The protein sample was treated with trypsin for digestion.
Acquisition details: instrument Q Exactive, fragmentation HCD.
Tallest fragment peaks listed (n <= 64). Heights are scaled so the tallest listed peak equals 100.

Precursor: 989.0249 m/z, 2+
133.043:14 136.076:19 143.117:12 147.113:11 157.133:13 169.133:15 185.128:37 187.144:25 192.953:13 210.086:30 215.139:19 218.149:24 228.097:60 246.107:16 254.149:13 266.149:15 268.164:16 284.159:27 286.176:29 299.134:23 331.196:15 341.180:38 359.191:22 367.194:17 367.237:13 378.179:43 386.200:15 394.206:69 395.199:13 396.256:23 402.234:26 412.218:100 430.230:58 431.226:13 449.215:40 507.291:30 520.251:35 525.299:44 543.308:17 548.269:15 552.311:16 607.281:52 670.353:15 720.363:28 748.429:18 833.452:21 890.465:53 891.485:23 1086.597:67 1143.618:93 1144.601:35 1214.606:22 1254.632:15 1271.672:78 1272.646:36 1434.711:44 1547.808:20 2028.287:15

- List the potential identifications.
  {"GSTLAIYGAGPVGLLSAAC[+57.0215]AK": "99%"}

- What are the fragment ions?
  147.11 -> y1 +K | 218.15 -> y2 +A | 378.18 -> y3 +C[+57.0215] | 449.22 -> y4 +A | 520.25 -> y5 +A | 607.28 -> y6 +S | 720.36 -> y7 +L | 833.45 -> y8 +L | 890.47 -> y9 +G | 1086.60 -> y11 +PV | 1143.62 -> y12 +G | 1271.67 -> y14 +GA | 1547.81 -> y16 +IY | 246.11 -> b3 +GST | 359.19 -> b4 +L | 430.23 -> b5 +A | 543.31 -> b6 +I | 1144.60 -> b13 | 1254.63 -> y14-NH3 | 228.10 -> b3-H2O | 341.18 -> b4-H2O | 412.22 -> b5-H2O | 525.30 -> b6-H2O | 331.20 -> a4 | 402.23 -> a5 | 157.13 -> int(LA-CO) | 185.13 -> int(LA) | 187.14 -> int(TL-CO) | 215.14 -> int(TL) | 254.15 -> int(GPV) | 268.16 -> int(TLA-H2O) | 286.18 -> int(TLA) | 133.04 -> C(cam) immonium | 136.08 -> Y immonium

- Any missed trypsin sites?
  Zero missed sites.